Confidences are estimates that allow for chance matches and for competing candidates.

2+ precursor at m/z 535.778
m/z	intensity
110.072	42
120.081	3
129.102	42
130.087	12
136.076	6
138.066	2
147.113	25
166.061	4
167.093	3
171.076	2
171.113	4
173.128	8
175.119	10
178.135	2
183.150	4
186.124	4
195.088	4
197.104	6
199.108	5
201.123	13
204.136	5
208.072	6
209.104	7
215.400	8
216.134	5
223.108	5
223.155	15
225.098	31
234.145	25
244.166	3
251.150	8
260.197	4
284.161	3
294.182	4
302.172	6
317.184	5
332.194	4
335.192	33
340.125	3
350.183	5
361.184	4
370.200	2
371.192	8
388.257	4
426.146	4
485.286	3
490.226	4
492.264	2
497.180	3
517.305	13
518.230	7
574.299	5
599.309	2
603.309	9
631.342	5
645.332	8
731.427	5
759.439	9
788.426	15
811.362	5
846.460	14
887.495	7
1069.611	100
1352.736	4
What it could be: {"SHDTLEGALK": 0.99}
Molecular formula: C45H75N13O17
Explained intensity: 34%
Cleavages seen: 7 of 9
Protein: beta-galactosidase (LOC100839496, I1HVA3)
Observed mass: 1069.541 Da
Residues the ladder does not order: T4-L5, G7-A8
Peak annotations:
m/z 110.07: imm. H
m/z 129.10: y1-H2O
m/z 225.10: b2
m/z 147.11: y1
m/z 846.46: y8
m/z 517.31: y5
m/z 130.09: y1-NH3
m/z 371.19: internal LEGA
m/z 197.10: a2
m/z 731.43: y7
m/z 811.36: b8
m/z 388.26: y4
m/z 260.20: y2
m/z 340.13: b3
m/z 492.26: y9 2+

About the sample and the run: The material is from Brachypodium distachyon. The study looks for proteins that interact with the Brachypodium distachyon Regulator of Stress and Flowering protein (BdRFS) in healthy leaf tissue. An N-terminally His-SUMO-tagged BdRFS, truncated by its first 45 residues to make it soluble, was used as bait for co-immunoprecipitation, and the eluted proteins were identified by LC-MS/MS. Experimental condition: material: leaf; health: healthy; extract: co-immunoprecipitation eluate, in-gel trypsin digest. Enzymatic digestion was performed using trypsin. For these measurements the instrument was Q Exactive HF. Fragment m/z values are singly charged equivalents where a charge could be assigned, and as recorded otherwise.